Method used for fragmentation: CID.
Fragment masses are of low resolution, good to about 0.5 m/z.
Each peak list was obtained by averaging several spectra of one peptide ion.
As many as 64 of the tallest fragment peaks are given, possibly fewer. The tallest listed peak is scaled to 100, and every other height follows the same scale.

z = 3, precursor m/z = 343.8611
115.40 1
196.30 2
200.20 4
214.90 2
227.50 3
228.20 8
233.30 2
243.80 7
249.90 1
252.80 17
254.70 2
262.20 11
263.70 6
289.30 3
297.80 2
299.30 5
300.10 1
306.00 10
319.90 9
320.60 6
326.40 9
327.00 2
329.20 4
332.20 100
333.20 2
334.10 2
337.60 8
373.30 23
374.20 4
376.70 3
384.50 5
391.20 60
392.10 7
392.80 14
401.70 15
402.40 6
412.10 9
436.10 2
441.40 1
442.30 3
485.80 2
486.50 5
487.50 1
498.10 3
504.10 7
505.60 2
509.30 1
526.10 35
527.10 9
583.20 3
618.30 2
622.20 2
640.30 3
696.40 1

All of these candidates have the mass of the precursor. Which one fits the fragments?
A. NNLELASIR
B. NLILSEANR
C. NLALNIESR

NLALNIESR, option C.

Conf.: almost certain
Marked peaks: a2 (200.20), b2 (228.20), y4²⁺ (252.80), y2 (262.20), b5²⁺ (263.70), b3 (299.30), y3-H2O (373.30), y3 (391.20), y3 M+1 (392.10), y7-H2O²⁺ (392.80), y7²⁺ (401.70), b4 (412.10), b5 (526.10), b5 M+1 (527.10), y5 (618.30)